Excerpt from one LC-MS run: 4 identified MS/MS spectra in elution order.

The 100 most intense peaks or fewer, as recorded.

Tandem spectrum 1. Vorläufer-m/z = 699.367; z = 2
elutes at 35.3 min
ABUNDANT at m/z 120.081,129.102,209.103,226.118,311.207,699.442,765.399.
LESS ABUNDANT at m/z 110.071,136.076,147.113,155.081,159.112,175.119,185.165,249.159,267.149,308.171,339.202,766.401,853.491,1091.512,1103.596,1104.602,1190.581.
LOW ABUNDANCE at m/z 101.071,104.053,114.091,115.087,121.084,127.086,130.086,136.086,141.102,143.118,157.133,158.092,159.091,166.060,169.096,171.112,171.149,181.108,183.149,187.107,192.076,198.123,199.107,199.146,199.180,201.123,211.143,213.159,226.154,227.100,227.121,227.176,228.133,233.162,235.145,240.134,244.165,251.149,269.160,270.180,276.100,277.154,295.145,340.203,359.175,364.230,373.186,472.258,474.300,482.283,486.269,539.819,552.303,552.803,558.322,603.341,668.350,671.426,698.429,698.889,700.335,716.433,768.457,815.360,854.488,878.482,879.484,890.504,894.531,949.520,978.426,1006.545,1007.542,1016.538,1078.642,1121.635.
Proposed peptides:
1. FFPGALPGEAVHR (99%)
Peak assignments:
immonium H: 110.071
immonium F: 120.081
immonium F+i: 121.084
y1-NH3: 158.092
y1: 175.119
internal PGA: 226.118
internal PGA+i: 227.121
a2: 267.149
b2: 295.145
internal AVH: 308.171
internal PGAL: 339.202
internal PGAL+i: 340.203
internal FPGA: 373.186
y4: 482.283
y11^2: 552.303
y11^2+i: 552.803
y6: 668.350
y7: 765.399
y7+i: 766.401
y8: 878.482
y8+i: 879.484
y9: 949.520
y10: 1006.545
y10+i: 1007.542
y11: 1103.596
y11+i: 1104.602

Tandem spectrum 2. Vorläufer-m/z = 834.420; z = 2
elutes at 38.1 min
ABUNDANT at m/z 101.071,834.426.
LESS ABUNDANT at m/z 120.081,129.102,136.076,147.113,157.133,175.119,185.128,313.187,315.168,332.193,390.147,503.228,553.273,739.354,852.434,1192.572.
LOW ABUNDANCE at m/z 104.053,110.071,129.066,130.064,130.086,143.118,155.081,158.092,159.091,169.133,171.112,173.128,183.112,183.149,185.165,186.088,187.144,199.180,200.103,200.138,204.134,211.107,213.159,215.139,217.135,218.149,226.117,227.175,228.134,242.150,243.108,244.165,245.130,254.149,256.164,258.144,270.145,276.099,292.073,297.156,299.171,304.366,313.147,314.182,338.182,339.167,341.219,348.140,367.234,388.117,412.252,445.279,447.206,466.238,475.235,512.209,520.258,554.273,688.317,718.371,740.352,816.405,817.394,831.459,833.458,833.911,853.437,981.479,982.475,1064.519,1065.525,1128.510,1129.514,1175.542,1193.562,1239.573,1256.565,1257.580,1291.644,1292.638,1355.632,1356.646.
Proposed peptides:
1. LAQVQM[Oxidation]ELWSQYR (90%)
Peak assignments:
immonium Q: 101.071
immonium M: 104.053
immonium Y: 136.076
a2: 157.133
y1-NH3: 158.092
immonium W: 159.091
y1: 175.119
b2: 185.128
internal AQV: 299.171
b3: 313.187
y2: 338.182
b4: 412.252
y3: 466.238
internal QVQM[Oxidation]: 503.228
y4: 553.273
y4+i: 554.273
y5: 739.354
y5+i: 740.352
y6: 852.434
y6+i: 853.437
y7: 981.479
y7+i: 982.475
y8-CH4SO: 1064.519
y8-CH4SO+i: 1065.525
y8: 1128.510
y8+i: 1129.514
y9-CH4SO: 1192.572
y9: 1256.565
y10-CH4SO: 1291.644
y10-CH4SO+i: 1292.638
y10: 1355.632
y10+i: 1356.646

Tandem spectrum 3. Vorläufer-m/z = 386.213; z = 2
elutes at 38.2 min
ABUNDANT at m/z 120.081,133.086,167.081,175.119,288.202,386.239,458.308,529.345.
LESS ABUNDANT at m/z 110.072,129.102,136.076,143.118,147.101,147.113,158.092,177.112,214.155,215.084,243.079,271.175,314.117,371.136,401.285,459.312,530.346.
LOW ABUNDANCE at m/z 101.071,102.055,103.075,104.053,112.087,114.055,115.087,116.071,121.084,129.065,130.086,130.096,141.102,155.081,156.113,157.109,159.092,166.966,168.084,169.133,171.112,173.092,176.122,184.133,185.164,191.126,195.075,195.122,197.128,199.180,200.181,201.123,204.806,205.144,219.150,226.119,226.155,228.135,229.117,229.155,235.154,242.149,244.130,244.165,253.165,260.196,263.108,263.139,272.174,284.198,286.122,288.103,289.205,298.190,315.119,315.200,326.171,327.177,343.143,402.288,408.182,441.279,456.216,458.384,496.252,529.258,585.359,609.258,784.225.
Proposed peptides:
1. [Gln->pyro-Glu]-QMAGILR (98%)
Peak assignments:
immonium Q: 101.071
immonium M: 104.053
immonium R-NH3: 112.087
internal AG: 129.065
internal GI-CO: 143.118
y1-H2O: 157.109
y1-NH3: 158.092
internal GI: 171.112
y1: 175.119
y1+i: 176.122
a2: 215.084
internal AGI: 242.149
b2: 243.079
y2-NH3: 271.175
internal GIL: 284.198
a3: 286.122
y2: 288.202
y2+i: 289.205
b3: 314.117
b3+i: 315.119
a4: 343.143
b4: 371.136
y3: 401.285
y3+i: 402.288
y4-NH3: 441.279
y4: 458.308
y4+i: 459.312
y5: 529.345
y5+i: 530.346

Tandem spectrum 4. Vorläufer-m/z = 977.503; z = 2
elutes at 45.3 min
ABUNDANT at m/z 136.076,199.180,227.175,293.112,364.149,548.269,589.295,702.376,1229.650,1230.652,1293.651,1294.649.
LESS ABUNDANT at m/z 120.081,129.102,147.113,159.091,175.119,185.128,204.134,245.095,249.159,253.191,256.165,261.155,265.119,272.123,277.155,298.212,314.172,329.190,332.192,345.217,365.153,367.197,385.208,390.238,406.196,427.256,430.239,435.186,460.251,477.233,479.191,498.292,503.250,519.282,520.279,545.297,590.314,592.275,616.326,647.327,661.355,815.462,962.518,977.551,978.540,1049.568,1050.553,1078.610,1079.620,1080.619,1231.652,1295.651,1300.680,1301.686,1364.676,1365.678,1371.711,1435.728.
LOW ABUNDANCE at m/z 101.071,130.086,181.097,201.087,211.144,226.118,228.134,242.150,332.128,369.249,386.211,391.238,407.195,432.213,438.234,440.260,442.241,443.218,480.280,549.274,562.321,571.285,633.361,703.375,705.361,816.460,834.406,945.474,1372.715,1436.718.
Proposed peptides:
1. LLYEAAPM[Oxidation]SFLLEQAGGK (99%)
Peak assignments:
immonium Q: 101.071
immonium F: 120.081
y1-H2O: 129.102
y1-NH3: 130.086
immonium Y: 136.076
y1: 147.113
a2: 199.180
y2: 204.134
b2: 227.175
y3: 261.155
internal EAA: 272.123
internal PM[Oxidation]S: 332.128
y4: 332.192
internal YEA: 364.149
internal YEA+i: 365.153
b3: 390.238
b3+i: 391.238
internal LYE: 406.196
internal LYE+i: 407.195
internal YEAA: 435.186
y5-NH3: 443.218
y5: 460.251
internal LYEA: 477.233
b4: 519.282
a5: 562.321
y6-H2O: 571.285
y6: 589.295
b5: 590.314
internal PM[Oxidation]SFL: 592.275
a6: 633.361
y12^2: 647.327
b6: 661.355
y7: 702.376
y7+i: 703.375
internal PM[Oxidation]SFLL: 705.361
y8: 815.462
y8+i: 816.460
y9: 962.518
y10: 1049.568
y12-CH4SO: 1229.650
y12-CH4SO+i: 1230.652
y12-CH4SO+2i: 1231.652
y12: 1293.651
y12+i: 1294.649
y12+2i: 1295.651
y13-CH4SO: 1300.680
y13-CH4SO+i: 1301.686
y13: 1364.676
y13+i: 1365.678
y14: 1435.728

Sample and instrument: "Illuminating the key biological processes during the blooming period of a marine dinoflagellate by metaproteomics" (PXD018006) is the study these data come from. Organism(s): Prorocentrum donghaiense. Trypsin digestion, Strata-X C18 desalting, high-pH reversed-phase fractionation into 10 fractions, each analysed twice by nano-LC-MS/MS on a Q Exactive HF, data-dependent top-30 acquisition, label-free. Conditions of this sample: material: cells (field phytoplankton); setting: coastal sea, dinoflagellate bloom area; extract: tryptic peptides, high-pH reversed-phase fraction. Peptides were produced with trypsin as the protease. The measurements used Q Exactive HF as the mass spectrometer and HCD for fragmentation.